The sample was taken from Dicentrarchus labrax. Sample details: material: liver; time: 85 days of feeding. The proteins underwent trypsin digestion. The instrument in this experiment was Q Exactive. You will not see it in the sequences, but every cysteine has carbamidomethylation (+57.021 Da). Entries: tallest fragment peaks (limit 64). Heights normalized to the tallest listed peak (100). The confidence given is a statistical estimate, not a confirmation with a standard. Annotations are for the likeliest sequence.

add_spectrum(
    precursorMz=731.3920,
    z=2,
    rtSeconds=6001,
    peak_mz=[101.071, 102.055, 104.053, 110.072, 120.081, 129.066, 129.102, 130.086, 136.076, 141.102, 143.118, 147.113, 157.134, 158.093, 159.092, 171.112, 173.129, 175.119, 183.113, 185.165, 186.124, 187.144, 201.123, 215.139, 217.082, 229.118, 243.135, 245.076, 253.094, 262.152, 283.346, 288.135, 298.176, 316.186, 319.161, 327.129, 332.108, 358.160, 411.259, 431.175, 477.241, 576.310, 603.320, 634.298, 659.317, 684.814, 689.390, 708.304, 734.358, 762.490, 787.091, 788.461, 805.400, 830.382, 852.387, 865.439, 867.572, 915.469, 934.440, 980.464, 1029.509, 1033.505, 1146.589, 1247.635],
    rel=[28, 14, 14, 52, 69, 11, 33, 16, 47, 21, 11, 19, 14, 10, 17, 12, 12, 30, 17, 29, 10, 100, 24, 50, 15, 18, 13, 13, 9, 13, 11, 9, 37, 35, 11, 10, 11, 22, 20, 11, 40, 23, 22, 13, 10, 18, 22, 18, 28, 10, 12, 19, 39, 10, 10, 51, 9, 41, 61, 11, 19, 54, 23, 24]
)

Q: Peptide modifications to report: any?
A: No modifications to list.

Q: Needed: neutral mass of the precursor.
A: 1460.769 Da. Working: subtract the proton mass 1.00728 from the m/z, then multiply by 2.

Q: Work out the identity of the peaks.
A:
175.119: y1
262.152: y2
603.320: y5
734.358: y6
805.400: y7
934.440: y8
1033.505: y9
1146.589: y10
1247.635: y11
215.139: b2
316.186: b3
158.093: y1-NH3
298.176: b3-H2O
411.259: b4-H2O
187.144: a2
101.071: imm. Q
102.055: imm. E
104.053: imm. M

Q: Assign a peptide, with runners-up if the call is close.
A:
1. TITLVEAMNQVSR (secure)